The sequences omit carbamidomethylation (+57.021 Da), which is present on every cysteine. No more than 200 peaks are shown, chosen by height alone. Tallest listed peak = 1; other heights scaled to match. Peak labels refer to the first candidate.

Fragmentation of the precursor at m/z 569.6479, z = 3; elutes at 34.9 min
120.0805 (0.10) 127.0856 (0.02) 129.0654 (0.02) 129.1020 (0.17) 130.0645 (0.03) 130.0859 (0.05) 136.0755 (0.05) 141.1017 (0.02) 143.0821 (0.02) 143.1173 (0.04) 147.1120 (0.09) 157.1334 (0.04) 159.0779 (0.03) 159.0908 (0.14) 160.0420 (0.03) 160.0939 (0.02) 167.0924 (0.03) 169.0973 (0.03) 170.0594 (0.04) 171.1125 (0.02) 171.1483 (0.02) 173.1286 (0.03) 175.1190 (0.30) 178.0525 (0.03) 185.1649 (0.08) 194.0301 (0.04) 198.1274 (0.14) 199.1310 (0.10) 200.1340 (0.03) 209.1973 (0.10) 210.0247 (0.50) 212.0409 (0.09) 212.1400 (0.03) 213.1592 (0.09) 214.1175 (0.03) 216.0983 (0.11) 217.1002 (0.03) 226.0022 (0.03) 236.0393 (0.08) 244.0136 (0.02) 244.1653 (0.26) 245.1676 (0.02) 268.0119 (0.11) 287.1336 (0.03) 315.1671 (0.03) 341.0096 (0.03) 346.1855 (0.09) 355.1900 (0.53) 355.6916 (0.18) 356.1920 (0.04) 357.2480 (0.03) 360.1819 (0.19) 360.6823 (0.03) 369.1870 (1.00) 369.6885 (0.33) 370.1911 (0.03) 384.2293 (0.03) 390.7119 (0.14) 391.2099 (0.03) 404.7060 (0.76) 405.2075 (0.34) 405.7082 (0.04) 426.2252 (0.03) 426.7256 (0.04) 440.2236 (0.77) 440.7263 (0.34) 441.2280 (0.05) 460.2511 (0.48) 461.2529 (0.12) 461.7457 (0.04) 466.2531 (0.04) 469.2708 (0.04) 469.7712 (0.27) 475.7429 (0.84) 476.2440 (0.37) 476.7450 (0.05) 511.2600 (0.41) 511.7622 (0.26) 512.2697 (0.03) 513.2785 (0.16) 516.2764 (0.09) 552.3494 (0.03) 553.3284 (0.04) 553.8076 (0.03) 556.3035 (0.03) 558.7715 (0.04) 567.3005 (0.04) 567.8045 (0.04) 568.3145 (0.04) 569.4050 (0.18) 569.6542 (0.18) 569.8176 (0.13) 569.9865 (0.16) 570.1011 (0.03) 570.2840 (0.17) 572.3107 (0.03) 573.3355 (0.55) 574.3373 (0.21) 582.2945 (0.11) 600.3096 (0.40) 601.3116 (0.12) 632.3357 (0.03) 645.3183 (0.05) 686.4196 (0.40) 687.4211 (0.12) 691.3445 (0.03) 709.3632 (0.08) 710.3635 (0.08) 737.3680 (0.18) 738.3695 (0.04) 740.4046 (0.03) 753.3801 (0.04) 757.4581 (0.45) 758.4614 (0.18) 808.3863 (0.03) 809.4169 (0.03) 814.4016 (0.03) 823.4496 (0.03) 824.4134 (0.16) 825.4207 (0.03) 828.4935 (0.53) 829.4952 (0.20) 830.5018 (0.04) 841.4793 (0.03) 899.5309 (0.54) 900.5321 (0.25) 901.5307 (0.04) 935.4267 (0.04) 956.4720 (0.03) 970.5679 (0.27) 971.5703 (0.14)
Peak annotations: 175.12 is y1+, 460.25 is y4+, 573.34 is y5+, 686.42 is y6+, 757.46 is y7+, 828.49 is y8+, 899.53 is y9+, 970.57 is y10+, 513.28 is b4+, 600.31 is b5+, 737.37 is b6+, 369.19 is b6++, 404.71 is b7++, 440.22 is b8++, 475.74 is b9++, 511.26 is b10++, 287.13 is y2-NH3+, 556.30 is y5-NH3+, 120.08 is b2-NH3++, 582.29 is b5-H2O+, 360.18 is b6-H2O++, 572.31 is a5+, 143.08 is internal AA, 143.12 is internal LG-CO, 171.11 is internal LG, 214.12 is internal AAA, 360.68 is b6-H2O++ 13C, 369.69 is b6++ 13C, 370.19 is b6++ 13C2, 405.21 is b7++ 13C, 405.71 is b7++ 13C2, 440.73 is b8++ 13C, 441.23 is b8++ 13C2, 461.25 is y4+ 13C, 476.24 is b9++ 13C, 476.75 is b9++ 13C2, 511.76 is b10++ 13C, 574.34 is y5+ 13C, 601.31 is b5+ 13C, 687.42 is y6+ 13C, 738.37 is b6+ 13C, 758.46 is y7+ 13C, 829.50 is y8+ 13C, 830.50 is y8+ 13C2, 900.53 is y9+ 13C, 901.53 is y9+ 13C2, 971.57 is y10+ 13C
Putative peptide: RVQESHAAAAILGVER
Probability: 99%
Competing matches: nothing close
PTMs: none | Monoisotopic mass: 1705.9224 Da | Explained intensity: 65% | Protein's organism: Amycolatopsis mediterranei | Order taken from the database: R1-E4, G13-E15

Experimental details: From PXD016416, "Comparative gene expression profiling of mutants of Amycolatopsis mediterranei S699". The origin of the sample is Amycolatopsis mediterranei S699. Conditions of this sample: material: cells. Proteins were digested with trypsin. Note that the instrument was Q Exactive.